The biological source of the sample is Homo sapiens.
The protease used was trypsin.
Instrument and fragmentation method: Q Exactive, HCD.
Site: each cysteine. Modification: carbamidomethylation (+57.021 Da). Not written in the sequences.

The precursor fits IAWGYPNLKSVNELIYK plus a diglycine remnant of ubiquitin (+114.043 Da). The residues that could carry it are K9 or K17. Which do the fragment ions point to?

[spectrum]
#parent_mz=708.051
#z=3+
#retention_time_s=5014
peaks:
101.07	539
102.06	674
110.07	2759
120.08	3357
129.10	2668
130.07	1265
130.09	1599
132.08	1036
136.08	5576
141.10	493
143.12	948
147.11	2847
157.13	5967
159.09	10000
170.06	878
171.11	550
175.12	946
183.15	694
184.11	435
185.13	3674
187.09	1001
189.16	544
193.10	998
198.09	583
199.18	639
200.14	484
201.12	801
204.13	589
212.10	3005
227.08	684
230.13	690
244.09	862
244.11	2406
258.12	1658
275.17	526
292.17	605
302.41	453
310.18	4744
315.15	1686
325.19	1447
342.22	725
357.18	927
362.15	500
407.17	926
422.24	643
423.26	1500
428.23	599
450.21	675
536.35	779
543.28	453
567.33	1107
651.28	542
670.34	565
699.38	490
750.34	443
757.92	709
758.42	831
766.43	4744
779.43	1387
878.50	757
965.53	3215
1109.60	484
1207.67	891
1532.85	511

It is on K9, making the peptide IAWGYPNLK[+114.0429]SVNELIYK. Checked against y1 at 147.11, y2 at 310.18 and y8 at 965.53: K9 fits, no fit for K17.

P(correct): 99%
Peak labels: E immonium = 102.06, y1-H2O = 129.10, y1-NH3 = 130.09, Y immonium = 136.08, y1 = 147.11, a2 = 157.13, W immonium = 159.09, int(PN-CO) = 184.11, b2 = 185.13, int(PN) = 212.10, int(AW-CO) = 230.13, int(NE) = 244.09, int(WG) = 244.11, int(AW) = 258.12, y2-H2O = 292.17, y2 = 310.18, int(AWG) = 315.15, int(PNL) = 325.19, int(NEL) = 357.18, int(WGY) = 407.17, y3 = 423.26, b4 = 428.23, y4 = 536.35, int(PNLK[+114.0429]) = 567.33, b6-H2O = 670.34, y12-NH3++ = 757.92, y12-NH3++ iso1 = 758.42, y12++ = 766.43, y6 = 779.43, y7 = 878.50, y8 = 965.53, y9 = 1207.67